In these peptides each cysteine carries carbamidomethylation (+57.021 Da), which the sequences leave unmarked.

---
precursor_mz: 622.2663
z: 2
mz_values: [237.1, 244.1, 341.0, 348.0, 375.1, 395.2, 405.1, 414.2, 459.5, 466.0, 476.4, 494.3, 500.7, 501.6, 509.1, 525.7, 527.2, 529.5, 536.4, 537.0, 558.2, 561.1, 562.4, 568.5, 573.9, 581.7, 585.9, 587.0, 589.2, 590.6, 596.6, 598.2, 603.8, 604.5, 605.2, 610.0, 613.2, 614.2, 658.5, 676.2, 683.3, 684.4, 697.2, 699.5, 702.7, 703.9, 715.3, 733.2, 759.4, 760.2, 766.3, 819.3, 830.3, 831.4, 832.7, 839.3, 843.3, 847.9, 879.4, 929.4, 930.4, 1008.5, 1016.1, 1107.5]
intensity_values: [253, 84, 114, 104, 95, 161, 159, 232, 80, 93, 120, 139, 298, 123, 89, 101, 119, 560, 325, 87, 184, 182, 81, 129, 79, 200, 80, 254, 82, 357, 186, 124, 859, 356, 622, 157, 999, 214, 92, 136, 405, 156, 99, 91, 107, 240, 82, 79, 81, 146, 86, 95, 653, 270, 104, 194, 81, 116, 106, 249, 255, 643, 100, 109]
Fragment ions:
- 405.1: y(3)+
- 683.3: y(5)+
- 830.3: y(6)+
- 929.4: y(7)+
- 500.7: y(8)++
- 536.4: y(9)++
- 244.1: b(3)+
- 414.2: b(5)+
- 561.1: b(6)+
- 676.2: b(7)+
- 839.3: b(8)+
- 613.2: p-H2O++
- 684.4: y(5)+ isotope
- 831.4: y(6)+ isotope
Proposed peptide: GDAAVM[Oxidation]DYTER (almost certain)
Mods: oxidation on M6; Formula: C50H78N14O21S; Share of listed intensity explained: 33%; Precursor neutral mass: 1242.518 Da

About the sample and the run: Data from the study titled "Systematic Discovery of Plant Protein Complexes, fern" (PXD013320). Sample: Ceratopteris richardii. Cleavage enzyme: trypsin. Instrument: Orbitrap Fusion. Fragments were measured at unit resolution, so match them within 0.5 m/z.